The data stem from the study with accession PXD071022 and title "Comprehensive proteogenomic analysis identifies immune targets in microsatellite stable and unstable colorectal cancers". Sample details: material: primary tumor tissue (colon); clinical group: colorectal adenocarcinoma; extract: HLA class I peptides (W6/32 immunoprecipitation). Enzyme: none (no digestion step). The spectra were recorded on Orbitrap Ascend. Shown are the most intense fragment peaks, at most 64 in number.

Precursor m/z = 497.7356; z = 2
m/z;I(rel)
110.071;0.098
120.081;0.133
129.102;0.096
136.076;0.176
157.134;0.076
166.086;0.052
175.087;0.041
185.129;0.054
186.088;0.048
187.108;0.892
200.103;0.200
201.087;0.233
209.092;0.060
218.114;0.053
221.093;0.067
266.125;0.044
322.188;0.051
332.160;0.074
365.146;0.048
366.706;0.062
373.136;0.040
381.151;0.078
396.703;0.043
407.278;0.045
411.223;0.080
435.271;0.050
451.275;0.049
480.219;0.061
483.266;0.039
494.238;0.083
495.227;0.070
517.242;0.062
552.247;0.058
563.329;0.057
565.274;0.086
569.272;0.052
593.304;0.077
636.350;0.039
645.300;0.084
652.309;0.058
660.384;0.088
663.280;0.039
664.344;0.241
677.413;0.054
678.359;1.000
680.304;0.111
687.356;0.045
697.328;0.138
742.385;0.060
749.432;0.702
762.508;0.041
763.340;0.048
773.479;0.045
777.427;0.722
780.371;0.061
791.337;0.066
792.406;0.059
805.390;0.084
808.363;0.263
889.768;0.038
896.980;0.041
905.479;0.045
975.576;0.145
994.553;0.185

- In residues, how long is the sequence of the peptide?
  9 amino acid residues.

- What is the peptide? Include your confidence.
  YPAYGQQPA 99%

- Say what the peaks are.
  136.076 is imm. Y, 187.108 is y2+, 332.160 is b3+, 495.227 is b4+, 517.242 is int PAYGQ, 552.247 is b5+, 645.300 is int PAYGQQ, 652.309 is a6+, 663.280 is b6-NH3+, 680.304 is b6+, 780.371 is a7+, 791.337 is b7-NH3+, 808.363 is b7+